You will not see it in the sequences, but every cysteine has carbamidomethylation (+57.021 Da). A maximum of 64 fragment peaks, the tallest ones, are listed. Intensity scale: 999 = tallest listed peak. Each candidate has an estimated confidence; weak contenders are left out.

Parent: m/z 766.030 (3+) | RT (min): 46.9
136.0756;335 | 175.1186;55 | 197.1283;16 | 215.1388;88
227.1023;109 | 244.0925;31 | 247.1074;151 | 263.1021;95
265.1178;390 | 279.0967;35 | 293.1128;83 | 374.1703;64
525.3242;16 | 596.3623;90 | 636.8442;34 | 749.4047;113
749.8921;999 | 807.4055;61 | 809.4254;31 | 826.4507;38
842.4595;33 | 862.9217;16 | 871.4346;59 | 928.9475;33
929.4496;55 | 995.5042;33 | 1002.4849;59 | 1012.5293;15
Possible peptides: {"QYFDEDPEFLWTQ(deam)APRPR": 0.95}
Modified residues: deamidation on Q13
Calculated monoisotopic mass: 2295.0596 Da
Matched intensity: 63%
Measured neutral mass: 2295.068 Da
Order not shown by the fragments: Q1-E5, P7-E8, F9-L10, T12-Q13, P15-P17
Explained peaks: immonium Y = 136.0756; y1 = 175.1186; int. PE = 227.1023; int. FD = 263.1021; int. PEF = 374.1703; y4 = 525.3242; y5 = 596.3623; y10 2+ = 636.8442; y12 2+ = 749.8921; y13 2+ = 807.4055; y7-NH3 = 809.4254; y7 = 826.4507; y14-H2O 2+ = 862.9217; y8-NH3 = 995.5042; y8 = 1012.5293

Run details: Cleavage enzyme: trypsin. Tandem mass spectra were obtained on Q Exactive HF.